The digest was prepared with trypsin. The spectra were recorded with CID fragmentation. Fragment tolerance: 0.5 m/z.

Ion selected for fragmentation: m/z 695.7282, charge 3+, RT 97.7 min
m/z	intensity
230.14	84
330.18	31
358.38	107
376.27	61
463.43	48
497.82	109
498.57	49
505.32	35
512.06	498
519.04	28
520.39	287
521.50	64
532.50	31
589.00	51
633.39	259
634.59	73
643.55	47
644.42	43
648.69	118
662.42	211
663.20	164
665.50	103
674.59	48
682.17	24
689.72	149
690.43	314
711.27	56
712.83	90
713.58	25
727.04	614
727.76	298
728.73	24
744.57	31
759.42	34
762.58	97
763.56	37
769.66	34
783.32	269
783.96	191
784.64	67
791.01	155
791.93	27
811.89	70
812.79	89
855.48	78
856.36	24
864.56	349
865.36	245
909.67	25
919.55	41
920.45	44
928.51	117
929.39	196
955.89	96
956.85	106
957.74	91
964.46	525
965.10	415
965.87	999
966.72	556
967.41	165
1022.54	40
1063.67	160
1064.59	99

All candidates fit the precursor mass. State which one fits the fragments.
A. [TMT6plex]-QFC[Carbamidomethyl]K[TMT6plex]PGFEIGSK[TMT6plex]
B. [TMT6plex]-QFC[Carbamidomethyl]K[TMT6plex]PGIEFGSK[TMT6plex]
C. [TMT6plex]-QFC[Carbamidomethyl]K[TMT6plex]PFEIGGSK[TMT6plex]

Final answer: A, [TMT6plex]-QFC[Carbamidomethyl]K[TMT6plex]PGFEIGSK[TMT6plex].

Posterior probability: 99%
Fragment assignments:
358.38,b1
376.27,y1
463.43,y2
505.32,b2
512.06,b4 2+
520.39,y3
521.50,y3 M+1
532.50,y8 2+
589.00,b6 2+
633.39,y4
634.59,y4 M+1
662.42,b7 2+
665.50,b3
711.27,y9 2+
727.04,b8 2+
744.57,y5-H2O
762.58,y5
763.56,y5 M+1
783.32,b9 2+
791.01,y10 2+
864.56,y11 2+
909.67,y6
1022.54,b4
1063.67,y8
1064.59,y8 M+1